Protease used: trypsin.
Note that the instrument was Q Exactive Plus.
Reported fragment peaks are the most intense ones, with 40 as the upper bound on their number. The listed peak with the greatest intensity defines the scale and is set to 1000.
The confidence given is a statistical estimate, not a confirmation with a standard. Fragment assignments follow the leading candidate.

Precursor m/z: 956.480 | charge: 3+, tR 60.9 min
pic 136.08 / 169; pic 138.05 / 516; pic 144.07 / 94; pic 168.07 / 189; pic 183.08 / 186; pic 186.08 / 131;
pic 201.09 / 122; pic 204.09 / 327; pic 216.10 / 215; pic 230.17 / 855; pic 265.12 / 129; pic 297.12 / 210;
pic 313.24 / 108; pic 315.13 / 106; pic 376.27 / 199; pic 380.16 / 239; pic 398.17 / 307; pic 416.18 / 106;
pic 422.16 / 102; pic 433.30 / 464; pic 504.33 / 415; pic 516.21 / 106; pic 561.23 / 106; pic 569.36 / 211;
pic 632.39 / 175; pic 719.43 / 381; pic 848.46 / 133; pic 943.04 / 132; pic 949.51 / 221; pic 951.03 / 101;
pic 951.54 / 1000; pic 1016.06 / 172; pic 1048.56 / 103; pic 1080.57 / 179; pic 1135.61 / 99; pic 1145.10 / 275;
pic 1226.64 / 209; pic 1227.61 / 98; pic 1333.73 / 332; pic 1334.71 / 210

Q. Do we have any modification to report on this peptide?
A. Yes, the peptide carries a TMT 6/10/11-plex tag on K11 and a TMT 6/10/11-plex tag on K22.

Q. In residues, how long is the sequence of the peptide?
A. It contains 22 residues.

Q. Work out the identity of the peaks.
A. imm. Y (136.08), b2-H2O (183.08), b2 (201.09), int NT (216.10), cleaved tag (230.17), int TY (265.12), b3-H2O (297.12), b3 (315.13), y1 (376.27), b4-H2O (398.17), b4 (416.18), int YEE (422.16), y2 (433.30), y3 (504.33), b5-H2O (561.23), int PNK(+229.16) (569.36), y4 (632.39), y5 (719.43), y6 (848.46), y14-NH3++ (943.04), y7 (949.51), y14++ (951.54), y15++ (1016.06), y8 (1048.56), y16++ (1080.57), y9 (1135.61), y17++ (1145.10), y18++ (1226.64), y11 (1333.73)

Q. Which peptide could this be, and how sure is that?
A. EANTYEEEPNK(+229.16)PTSVTESQAGK(+229.16)
Est. probability: 99%

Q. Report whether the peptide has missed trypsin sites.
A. Missed sites: 0.